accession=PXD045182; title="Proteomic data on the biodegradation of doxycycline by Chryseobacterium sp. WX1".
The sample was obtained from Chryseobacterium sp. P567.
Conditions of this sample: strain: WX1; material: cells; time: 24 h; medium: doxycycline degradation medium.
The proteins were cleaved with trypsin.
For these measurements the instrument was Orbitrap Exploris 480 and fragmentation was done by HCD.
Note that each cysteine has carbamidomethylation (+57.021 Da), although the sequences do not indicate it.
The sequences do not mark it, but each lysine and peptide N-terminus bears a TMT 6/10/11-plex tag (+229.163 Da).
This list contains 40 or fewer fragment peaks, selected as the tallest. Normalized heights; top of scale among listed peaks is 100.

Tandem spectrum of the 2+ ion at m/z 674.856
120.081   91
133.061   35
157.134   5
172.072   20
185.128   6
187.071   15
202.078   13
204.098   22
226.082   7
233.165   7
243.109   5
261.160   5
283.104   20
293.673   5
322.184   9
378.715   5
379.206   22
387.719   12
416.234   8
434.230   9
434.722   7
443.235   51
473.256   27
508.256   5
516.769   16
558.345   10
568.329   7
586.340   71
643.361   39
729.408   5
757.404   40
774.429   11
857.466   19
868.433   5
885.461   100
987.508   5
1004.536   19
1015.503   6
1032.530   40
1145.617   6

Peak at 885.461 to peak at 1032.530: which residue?
The gap amounts to 147.069; the matching residue is phenylalanine (F) at residue mass 147.068.

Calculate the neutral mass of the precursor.
1347.697 Da; that is (m/z − 1.00728) times 2.

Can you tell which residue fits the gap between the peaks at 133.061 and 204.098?
The distance between the peaks is 71.037, which fits the residue mass of alanine (A), 71.037.

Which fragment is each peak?
120.081	F immonium
133.061	y1
157.134	int(LA-CO)
172.072	int(GN)
185.128	int(LA)
187.071	y2-NH3
204.098	y2
233.165	int(FL-CO)
243.109	int(NQ)
261.160	int(FL)
416.234	b2
473.256	b3
558.345	a4
568.329	b4-H2O
586.340	b4
643.361	b5
729.408	a6
757.404	b6
857.466	a7
868.433	b7-NH3
885.461	b7
1004.536	a8
1015.503	b8-NH3
1032.530	b8
1145.617	b9

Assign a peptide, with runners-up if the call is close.
GEGLGNQFLAN (confidence 99%)